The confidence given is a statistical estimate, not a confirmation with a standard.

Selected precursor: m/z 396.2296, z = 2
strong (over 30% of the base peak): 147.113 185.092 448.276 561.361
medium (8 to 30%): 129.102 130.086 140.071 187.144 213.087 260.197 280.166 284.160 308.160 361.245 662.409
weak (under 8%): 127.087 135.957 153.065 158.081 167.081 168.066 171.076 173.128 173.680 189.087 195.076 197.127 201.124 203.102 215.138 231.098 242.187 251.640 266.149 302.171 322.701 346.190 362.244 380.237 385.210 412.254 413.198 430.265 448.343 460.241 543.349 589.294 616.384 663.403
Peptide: ETLSTIK (prob. 0.99)
Molecular formula: C34H62N8O13 | Calculated mass: 790.4436 Da | Error: +1.3 ppm | Share of listed intensity explained: 73% | Bonds covered: 6 of 6 | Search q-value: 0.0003 | Neutral mass: 790.445 Da
Interpreted peaks: 147.113 = y1, 260.197 = y2, 361.245 = y3, 448.276 = y4, 561.361 = y5, 662.409 = y6, 231.098 = b2, 129.102 = y1-H2O, 130.086 = y1-NH3, 242.187 = y2-H2O, 430.265 = y4-H2O, 543.349 = y5-H2O, 322.701 = y6-H2O++, 213.087 = b2-H2O, 203.102 = a2, 171.076 = internal ST-H2O, 173.128 = internal LS-CO, 187.144 = internal TL-CO, 189.087 = internal ST, 197.127 = internal TL-H2O, 201.124 = internal LS, 215.138 = internal TL, 284.160 = internal TLS-H2O, 302.171 = internal TLS

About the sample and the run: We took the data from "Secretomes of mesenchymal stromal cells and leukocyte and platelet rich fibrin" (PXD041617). The sample was sourced from Homo sapiens. Experimental condition: material: L-PRF conditioned medium; extract: conditioned medium, 3 kDa ultrafiltration. Peptides were produced with trypsin as the protease. The spectra come from LTQ Orbitrap Elite, and fragmentation was by HCD.